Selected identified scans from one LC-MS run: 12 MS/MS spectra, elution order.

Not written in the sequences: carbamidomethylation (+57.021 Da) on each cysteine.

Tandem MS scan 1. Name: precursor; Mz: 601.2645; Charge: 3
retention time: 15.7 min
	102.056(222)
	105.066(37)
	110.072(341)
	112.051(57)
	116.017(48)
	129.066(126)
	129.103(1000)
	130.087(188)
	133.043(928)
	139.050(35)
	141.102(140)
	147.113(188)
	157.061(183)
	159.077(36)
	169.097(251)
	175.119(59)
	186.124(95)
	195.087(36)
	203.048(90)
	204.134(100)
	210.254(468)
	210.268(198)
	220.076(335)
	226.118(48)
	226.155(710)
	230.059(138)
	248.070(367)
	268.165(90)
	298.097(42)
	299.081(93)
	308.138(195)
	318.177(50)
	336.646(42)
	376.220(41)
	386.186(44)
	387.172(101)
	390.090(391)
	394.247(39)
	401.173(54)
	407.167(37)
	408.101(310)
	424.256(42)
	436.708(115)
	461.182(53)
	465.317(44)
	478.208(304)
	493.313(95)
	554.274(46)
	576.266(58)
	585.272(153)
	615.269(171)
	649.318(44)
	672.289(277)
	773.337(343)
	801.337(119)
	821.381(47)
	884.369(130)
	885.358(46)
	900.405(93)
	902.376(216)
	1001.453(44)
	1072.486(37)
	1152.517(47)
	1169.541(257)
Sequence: CSCPKPAVETGHCNGK
ID confidence: high
Calculated mass: 1800.7706 Da; Precursor error: +0.6 ppm; Cleavages seen: 15 of 15; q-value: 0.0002; Stretches of unproven order: none
Labelled peaks:
- y1-H2O, 129.103
- a1, 133.043
- PK internal, 226.155
- b3-H2O, 390.090
- b2, 248.070
- y7, 773.337
- immonium H, 110.072
- a2, 220.076
- b3, 408.101
- y4, 478.208
- y6, 672.289
- y11, 1169.541
- PA internal, 169.097
- immonium E, 102.056
- y8, 902.376
- y5^2+, 308.138
- y1, 147.113
- y1-NH3, 130.087
- y5, 615.269
- y11^2+, 585.272
- PA-CO internal, 141.102
- b2-H2O, 230.059
- y8-H2O, 884.369
- b7, 801.337
- y7^2+, 387.172
- y2, 204.134
- PKPAV internal, 493.313
- y2-H2O, 186.124
- b8, 900.405
- PAV internal, 268.165
- y11-H2O^2+, 576.266
- b7^2+, 401.173
- y4-NH3, 461.182
- y3, 318.177
- y11-NH3, 1152.517
- y15^2+, 821.381
- y8-NH3, 885.358
- y12^2+, 649.318
- CPK internal, 386.186
- y9, 1001.453
- HC internal, 298.097
- y6^2+, 336.646
- PKPA internal, 394.247
- y10, 1072.486
- TG internal, 159.077
- GH internal, 195.087

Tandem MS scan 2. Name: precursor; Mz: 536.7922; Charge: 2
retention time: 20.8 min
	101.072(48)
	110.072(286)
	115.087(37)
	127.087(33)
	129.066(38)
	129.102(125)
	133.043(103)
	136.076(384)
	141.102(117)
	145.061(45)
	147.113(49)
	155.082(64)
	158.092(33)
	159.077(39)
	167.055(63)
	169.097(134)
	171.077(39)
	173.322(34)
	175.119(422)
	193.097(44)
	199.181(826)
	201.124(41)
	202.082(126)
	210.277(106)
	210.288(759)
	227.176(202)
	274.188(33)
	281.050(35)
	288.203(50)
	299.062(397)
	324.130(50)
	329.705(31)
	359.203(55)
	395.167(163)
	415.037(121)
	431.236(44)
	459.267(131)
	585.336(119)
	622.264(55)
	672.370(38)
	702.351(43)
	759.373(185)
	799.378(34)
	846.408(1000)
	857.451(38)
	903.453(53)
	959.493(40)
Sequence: IISGGGEGQVR
ID confidence: high
Calculated mass: 1071.5673 Da; Precursor error: +2.4 ppm; Cleavages seen: 7 of 10; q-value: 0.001; Stretches of unproven order: G5-E7, G8-Q9
Labelled peaks:
- y9, 846.408
- a2, 199.181
- y1, 175.119
- b2, 227.176
- y8, 759.373
- y4, 459.267
- SGG internal, 202.082
- immonium Q, 101.072
- SG internal, 145.061
- y7, 702.351
- IS internal, 201.124
- y10, 959.493
- y1-NH3, 158.092
- y2, 274.188

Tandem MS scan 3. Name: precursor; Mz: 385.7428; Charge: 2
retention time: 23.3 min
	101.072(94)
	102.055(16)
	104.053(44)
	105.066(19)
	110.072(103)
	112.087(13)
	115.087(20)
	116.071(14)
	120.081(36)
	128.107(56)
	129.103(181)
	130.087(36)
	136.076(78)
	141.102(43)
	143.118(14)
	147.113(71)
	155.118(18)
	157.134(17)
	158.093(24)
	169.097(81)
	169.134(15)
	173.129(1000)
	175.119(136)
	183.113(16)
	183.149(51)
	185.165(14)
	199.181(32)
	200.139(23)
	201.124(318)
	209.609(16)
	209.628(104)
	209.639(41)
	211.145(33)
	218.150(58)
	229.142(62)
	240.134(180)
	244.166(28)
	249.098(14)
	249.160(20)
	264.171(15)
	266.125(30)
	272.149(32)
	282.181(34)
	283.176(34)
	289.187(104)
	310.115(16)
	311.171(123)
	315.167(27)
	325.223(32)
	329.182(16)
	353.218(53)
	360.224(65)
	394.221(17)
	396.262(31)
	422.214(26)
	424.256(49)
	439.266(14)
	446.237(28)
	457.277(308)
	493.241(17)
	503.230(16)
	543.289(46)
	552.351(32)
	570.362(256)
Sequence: TVLPAAAK
ID confidence: high
Calculated mass: 769.4698 Da; Precursor error: +1.6 ppm; Cleavages seen: 6 of 7; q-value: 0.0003; Organism: Macrostomum lignano; Stretches of unproven order: T1-V2
Labelled peaks:
- a2, 173.129
- b2, 201.124
- y5, 457.277
- y6, 570.362
- y1-H2O, 129.103
- PAA internal, 240.134
- PAAA internal, 311.171
- y3, 289.187
- PA internal, 169.097
- y1, 147.113
- y4, 360.224
- y5^2+, 229.142
- y2, 218.150
- LPAA internal, 353.218
- LP-CO internal, 183.149
- PA-CO internal, 141.102
- y1-NH3, 130.087
- LPA internal, 282.181
- LP internal, 211.145
- y2-H2O, 200.139
- b2-H2O, 183.113

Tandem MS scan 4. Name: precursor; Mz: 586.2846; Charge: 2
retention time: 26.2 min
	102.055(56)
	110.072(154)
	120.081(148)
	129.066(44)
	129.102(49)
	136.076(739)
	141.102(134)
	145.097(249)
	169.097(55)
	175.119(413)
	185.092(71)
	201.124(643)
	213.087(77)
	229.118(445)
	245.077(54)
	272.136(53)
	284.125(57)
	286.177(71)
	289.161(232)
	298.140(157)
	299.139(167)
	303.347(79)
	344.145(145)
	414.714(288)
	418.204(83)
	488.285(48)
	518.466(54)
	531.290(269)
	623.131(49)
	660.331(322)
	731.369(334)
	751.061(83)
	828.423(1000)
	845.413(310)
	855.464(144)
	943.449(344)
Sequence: VEDPAEIENR
ID confidence: high
Calculated mass: 1170.5517 Da; Precursor error: +2.5 ppm; Cleavages seen: 8 of 9; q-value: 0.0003; Stretches of unproven order: V1-E2
Labelled peaks:
- y7, 828.423
- a2, 201.124
- b2, 229.118
- y1, 175.119
- y8, 943.449
- y6, 731.369
- y5, 660.331
- y7^2+, 414.714
- y4, 531.290
- y2, 289.161
- PAE internal, 298.140
- b3, 344.145
- PA-CO internal, 141.102
- y3, 418.204
- DP internal, 213.087
- DP-CO internal, 185.092
- DPA internal, 284.125
- immonium E, 102.055
- PA internal, 169.097
- ED internal, 245.077
- y2-NH3, 272.136

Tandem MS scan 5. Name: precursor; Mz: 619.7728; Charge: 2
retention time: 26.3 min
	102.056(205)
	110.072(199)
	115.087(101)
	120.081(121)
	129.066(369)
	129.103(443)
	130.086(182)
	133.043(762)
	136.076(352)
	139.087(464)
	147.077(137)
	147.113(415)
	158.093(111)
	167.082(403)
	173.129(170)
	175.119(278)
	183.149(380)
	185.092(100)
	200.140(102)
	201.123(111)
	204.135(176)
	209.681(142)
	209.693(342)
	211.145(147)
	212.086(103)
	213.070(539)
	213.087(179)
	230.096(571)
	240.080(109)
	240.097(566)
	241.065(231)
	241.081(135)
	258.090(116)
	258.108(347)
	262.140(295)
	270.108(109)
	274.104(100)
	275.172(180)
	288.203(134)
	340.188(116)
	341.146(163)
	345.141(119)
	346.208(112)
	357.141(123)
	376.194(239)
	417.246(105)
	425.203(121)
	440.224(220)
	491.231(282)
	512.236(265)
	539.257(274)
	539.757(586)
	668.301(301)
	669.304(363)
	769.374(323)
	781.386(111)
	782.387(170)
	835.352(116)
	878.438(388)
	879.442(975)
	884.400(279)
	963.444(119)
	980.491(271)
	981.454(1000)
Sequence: CPPDGSLSYDK
ID confidence: high
Calculated mass: 1237.5285 Da; Precursor error: +2.1 ppm; Cleavages seen: 8 of 10; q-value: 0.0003; Organism: Macrostomum lignano; Stretches of unproven order: G5-L7
Labelled peaks:
- y9, 981.454
- a1, 133.043
- y10^2+, 539.757
- a2, 230.096
- y1-H2O, 129.103
- y1, 147.113
- immonium Y, 136.076
- y7, 769.374
- y2, 262.140
- y9^2+, 491.231
- y8, 884.400
- y4, 512.236
- y1-NH3, 130.086
- PDGS internal, 357.141
- y3, 425.203
- y9-H2O, 963.444
- b2, 258.090
- b2-H2O, 240.080
- PDG internal, 270.108
Apparently also in the isolation window: EQTPIEYSGGR, 2+, precursor 618.80. Ions: y1 175.119, b2 258.108, y4 376.194, y5 539.257, y6 668.301, y7 781.386, y8 878.438

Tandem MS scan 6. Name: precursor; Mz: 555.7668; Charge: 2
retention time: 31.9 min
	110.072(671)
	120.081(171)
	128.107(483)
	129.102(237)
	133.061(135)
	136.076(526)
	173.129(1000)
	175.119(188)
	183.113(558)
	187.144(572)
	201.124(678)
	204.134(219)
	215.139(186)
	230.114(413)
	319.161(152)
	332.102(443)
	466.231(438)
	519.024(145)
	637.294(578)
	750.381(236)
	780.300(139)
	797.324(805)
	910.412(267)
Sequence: VTLCGNFDGK
ID confidence: high
Calculated mass: 1109.5175 Da; Precursor error: +1.4 ppm; Cleavages seen: 6 of 9; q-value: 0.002; Organism: Macrostomum lignano; Stretches of unproven order: V1-T2, G5-N6, G9-K10
Labelled peaks:
- a2, 173.129
- y7, 797.324
- b2, 201.124
- y6, 637.294
- TL-CO internal, 187.144
- b2-H2O, 183.113
- CGN internal, 332.102
- y4, 466.231
- y8, 910.412
- y1-H2O, 129.102
- y2, 204.134
- TL internal, 215.139
- immonium F, 120.081
- y3, 319.161
- y7-NH3, 780.300

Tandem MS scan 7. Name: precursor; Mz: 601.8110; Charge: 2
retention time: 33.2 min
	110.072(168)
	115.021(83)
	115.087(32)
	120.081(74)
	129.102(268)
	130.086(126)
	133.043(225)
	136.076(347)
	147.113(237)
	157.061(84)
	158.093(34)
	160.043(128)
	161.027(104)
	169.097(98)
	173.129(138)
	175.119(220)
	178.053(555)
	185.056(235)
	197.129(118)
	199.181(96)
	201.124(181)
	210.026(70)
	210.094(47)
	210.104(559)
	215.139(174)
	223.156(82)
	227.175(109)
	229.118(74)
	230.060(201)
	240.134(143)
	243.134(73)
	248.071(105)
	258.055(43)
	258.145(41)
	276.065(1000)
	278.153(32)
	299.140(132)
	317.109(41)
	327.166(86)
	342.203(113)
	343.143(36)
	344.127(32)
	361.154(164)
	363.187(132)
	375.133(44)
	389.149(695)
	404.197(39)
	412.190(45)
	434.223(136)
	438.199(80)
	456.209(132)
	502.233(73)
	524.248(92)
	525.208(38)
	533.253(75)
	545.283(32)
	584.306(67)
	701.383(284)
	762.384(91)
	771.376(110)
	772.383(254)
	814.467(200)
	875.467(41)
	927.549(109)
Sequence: CDILVPAASEK
ID confidence: high
Calculated mass: 1201.6013 Da; Precursor error: +5.1 ppm; Cleavages seen: 6 of 10; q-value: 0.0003; Stretches of unproven order: C1-D2, V5-A7, S9-E10
Labelled peaks:
- b2, 276.065
- b3, 389.149
- y7, 701.383
- y1-H2O, 129.102
- y1, 147.113
- a1, 133.043
- y8, 814.467
- a3, 361.154
- PAA internal, 240.134
- y4, 434.223
- y3, 363.187
- PAASE internal, 456.209
- y1-NH3, 130.086
- DIL internal, 342.203
- y9, 927.549
- a2, 248.071
- PAAS internal, 327.166
- b4, 502.233
- y6-H2O, 584.306
- b2-H2O, 258.055
- y2-H2O, 258.145

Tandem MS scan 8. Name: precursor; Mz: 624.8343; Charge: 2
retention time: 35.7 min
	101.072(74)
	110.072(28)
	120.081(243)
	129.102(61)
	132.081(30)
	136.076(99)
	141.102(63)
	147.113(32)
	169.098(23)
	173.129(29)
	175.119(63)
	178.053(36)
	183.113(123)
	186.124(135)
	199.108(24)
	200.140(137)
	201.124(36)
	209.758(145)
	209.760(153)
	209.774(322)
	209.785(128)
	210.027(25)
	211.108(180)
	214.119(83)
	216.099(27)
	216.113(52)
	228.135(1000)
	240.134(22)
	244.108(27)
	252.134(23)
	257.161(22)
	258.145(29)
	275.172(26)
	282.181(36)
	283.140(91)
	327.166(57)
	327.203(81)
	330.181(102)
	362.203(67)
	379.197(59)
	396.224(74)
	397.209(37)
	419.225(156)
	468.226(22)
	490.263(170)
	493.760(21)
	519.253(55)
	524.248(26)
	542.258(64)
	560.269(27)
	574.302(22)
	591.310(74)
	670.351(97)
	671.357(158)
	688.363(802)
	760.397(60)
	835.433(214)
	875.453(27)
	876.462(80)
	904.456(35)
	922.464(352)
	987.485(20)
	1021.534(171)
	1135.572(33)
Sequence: INVSFPTAGSQK
ID confidence: high
Calculated mass: 1247.6510 Da; Precursor error: +2.4 ppm; Cleavages seen: 11 of 11; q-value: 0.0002; Stretches of unproven order: none
Labelled peaks:
- b2, 228.135
- y7, 688.363
- y9, 922.464
- immonium F, 120.081
- y8, 835.433
- b2-NH3, 211.108
- y10, 1021.534
- y5, 490.263
- y4, 419.225
- a2, 200.140
- NV-CO internal, 186.124
- y7-H2O, 670.351
- NV internal, 214.119
- b3, 327.203
- immonium Q, 101.072
- b4-H2O, 396.224
- y6, 591.310
- y3, 362.203
- PTAGSQ internal, 542.258
- y1-H2O, 129.102
- PTAG internal, 327.166
- b4-NH3, 397.209
- y9-H2O, 904.456
- y11, 1135.572
- y1, 147.113
- y2-NH3, 258.145
- SQ internal, 216.099
- y2, 275.172
- PT internal, 199.108
- y2-H2O, 257.161

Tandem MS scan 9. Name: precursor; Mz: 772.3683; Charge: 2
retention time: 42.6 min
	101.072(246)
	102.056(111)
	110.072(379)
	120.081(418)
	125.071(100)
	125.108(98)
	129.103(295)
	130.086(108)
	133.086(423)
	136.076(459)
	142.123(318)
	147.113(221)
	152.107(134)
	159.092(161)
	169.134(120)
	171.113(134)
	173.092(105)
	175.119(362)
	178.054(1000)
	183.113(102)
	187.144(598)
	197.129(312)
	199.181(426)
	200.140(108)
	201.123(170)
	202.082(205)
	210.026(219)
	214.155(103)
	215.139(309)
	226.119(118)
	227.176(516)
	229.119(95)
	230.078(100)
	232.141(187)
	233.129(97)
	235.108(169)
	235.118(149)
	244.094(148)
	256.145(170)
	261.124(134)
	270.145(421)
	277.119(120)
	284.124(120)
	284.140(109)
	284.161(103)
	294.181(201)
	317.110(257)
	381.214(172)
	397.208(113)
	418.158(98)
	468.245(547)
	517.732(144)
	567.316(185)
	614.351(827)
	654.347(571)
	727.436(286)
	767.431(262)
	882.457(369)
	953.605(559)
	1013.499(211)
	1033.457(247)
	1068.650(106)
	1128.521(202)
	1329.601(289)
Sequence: LTSNDMDISVSSFK
ID confidence: high
Calculated mass: 1542.7236 Da; Precursor error: -1.0 ppm; Cleavages seen: 11 of 13; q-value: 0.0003; Stretches of unproven order: L1-T2, S3-N4
Labelled peaks:
- a2, 187.144
- y6, 654.347
- y4, 468.245
- immonium F, 120.081
- y8, 882.457
- b2-H2O, 197.129
- b2, 215.139
- y1-H2O, 129.103
- y12, 1329.601
- y7, 767.431
- SND internal, 317.110
- y1, 147.113
- y9, 1013.499
- y10, 1128.521
- y2, 294.181
- y5, 567.316
- y3, 381.214
- y1-NH3, 130.086
- b3-H2O, 284.161
- TSND internal, 418.158

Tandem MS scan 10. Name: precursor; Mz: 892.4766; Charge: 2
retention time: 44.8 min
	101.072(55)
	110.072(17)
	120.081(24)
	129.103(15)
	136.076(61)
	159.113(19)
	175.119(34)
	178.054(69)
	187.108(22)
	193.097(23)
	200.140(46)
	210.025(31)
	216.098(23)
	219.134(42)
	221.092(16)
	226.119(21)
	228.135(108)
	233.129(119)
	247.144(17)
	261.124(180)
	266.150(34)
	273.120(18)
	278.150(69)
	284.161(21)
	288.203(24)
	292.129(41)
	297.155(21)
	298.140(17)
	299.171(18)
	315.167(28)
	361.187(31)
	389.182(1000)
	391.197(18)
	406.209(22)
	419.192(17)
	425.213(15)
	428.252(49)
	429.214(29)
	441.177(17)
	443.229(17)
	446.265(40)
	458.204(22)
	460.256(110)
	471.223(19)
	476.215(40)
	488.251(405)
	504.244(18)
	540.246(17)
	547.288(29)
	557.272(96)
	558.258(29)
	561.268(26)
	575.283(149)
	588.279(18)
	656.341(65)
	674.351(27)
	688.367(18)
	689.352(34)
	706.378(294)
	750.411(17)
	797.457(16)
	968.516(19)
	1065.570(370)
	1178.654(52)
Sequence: GYSQGLLPGGGPPVSELR
ID confidence: fairly high
Calculated mass: 1782.9264 Da; Precursor error: +6.8 ppm; Cleavages seen: 7 of 17; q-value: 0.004; Stretches of unproven order: G1-Y2, S3-L6, P12-E16
Labelled peaks:
- y11, 1065.570
- immonium Y, 136.076
- immonium Q, 101.072
- y12, 1178.654
- y1, 175.119
- y2, 288.203
- a2, 193.097
- y10, 968.516
- b6-H2O, 588.279
- y7, 797.457
- b2, 221.092

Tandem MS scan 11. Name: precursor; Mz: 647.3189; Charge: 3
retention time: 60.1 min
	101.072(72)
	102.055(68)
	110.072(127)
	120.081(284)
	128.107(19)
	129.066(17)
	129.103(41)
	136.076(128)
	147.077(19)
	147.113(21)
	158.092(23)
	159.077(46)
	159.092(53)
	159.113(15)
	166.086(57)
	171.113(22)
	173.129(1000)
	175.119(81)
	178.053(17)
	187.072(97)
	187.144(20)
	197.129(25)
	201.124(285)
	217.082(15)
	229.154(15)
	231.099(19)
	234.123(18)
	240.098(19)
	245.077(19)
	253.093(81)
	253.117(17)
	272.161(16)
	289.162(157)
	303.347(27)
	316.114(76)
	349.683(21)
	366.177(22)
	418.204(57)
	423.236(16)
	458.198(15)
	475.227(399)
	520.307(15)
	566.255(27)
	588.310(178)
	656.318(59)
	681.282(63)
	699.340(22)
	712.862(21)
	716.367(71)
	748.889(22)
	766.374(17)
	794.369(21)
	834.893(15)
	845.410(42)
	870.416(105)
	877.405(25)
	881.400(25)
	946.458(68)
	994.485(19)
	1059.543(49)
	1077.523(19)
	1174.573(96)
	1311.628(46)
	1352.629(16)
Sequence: SLADEIHDLTEQLGEGGR
ID confidence: high
Calculated mass: 1938.9283 Da; Precursor error: +3.4 ppm; Cleavages seen: 14 of 17; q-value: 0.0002; Stretches of unproven order: S1-L2, D4-E5
Labelled peaks:
- a2, 173.129
- y5, 475.227
- b2, 201.124
- y6, 588.310
- y3, 289.162
- immonium H, 110.072
- y16^2+, 870.416
- AD internal, 187.072
- y11, 1174.573
- HD internal, 253.093
- y1, 175.119
- ADE internal, 316.114
- immonium Q, 101.072
- y7, 716.367
- immonium E, 102.055
- y9, 946.458
- y12^2+, 656.318
- y4, 418.204
- y10, 1059.543
- AD-CO internal, 159.077
- y12, 1311.628
- y8, 845.410
- b8, 881.400
- y1-NH3, 158.092
- y7-NH3, 699.340
- LG internal, 171.113
- IHD internal, 366.177
- y7-H2O^2+, 349.683
- y13^2+, 712.862
- TE internal, 231.099
- b9, 994.485
- DE internal, 245.077
- b10-H2O, 1077.523
- b7, 766.374
- b3, 272.161
- b12, 1352.629
- DE-CO internal, 217.082
- y5-NH3, 458.198
- y15^2+, 834.893

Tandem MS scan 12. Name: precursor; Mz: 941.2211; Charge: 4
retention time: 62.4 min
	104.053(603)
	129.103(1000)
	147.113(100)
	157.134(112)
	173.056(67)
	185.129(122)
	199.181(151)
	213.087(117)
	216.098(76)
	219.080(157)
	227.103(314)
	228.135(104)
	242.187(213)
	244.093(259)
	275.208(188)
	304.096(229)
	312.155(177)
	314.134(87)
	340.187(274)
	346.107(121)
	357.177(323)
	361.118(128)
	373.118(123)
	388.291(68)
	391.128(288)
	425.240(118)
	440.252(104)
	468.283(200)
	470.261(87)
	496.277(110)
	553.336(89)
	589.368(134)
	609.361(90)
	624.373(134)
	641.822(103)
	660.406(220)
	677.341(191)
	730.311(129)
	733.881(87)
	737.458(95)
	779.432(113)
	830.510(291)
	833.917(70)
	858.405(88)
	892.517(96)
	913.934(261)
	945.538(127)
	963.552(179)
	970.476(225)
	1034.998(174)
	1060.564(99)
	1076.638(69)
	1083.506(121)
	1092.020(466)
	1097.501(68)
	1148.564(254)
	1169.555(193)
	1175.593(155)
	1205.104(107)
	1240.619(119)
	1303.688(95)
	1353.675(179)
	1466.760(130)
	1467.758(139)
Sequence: GDMSPELKPDVLALINEICAEYKDDDGIASNLKK
ID confidence: high
Calculated mass: 3760.8539 Da; Precursor error: +0.4 ppm; Cleavages seen: 25 of 33; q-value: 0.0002; Stretches of unproven order: G1-D2, P5-L7, P9-V11, A20-E21, G27-I28, S30-N31
Labelled peaks:
- y1-H2O, 129.103
- immonium M, 104.053
- y19^2+, 1092.020
- INE internal, 357.177
- PE internal, 227.103
- y8, 830.510
- b4, 391.128
- PEL internal, 340.187
- y16^2+, 913.934
- NE internal, 244.093
- b21^2+, 1148.564
- b3, 304.096
- y17^2+, 970.476
- y6, 660.406
- LK internal, 242.187
- PELK internal, 468.283
- b11, 1169.555
- b13^2+, 677.341
- y2, 275.208
- b13, 1353.675
- PDV internal, 312.155
- y18^2+, 1034.998
- MS internal, 219.080
- y11, 1175.593
- b14 isotope, 1467.758
- y5, 589.368
- b14, 1466.760
- b7, 730.311
- CAE internal, 361.118
- y9, 945.538
- b4-H2O, 373.118
- LA internal, 185.129
- y19-NH3^2+, 1083.506
- y22^2+, 1240.619
- PDVL internal, 425.240
- PD internal, 213.087
- LA-CO internal, 157.134
- PDVLA internal, 496.277
- y21^2+, 1205.104
- IN internal, 228.135
- KPDV internal, 440.252
- b12^2+, 641.822
- y1, 147.113
- y10, 1060.564
- y12, 1303.688
- PDVLAL internal, 609.361
- b8, 858.405
- SPE internal, 314.134
- b14^2+, 733.881
- LINE internal, 470.261
- NE-CO internal, 216.098
- y15^2+, 833.917
- y3, 388.291
- b2, 173.056

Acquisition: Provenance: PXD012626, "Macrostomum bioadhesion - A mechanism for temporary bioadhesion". organism=Macrostomum lignano. Sample details: strain: DV1; material: tail tissue; extract: deglycosylated. Protein cleavage by trypsin. Peptides were fragmented with HCD and the spectra were recorded on Q Exactive.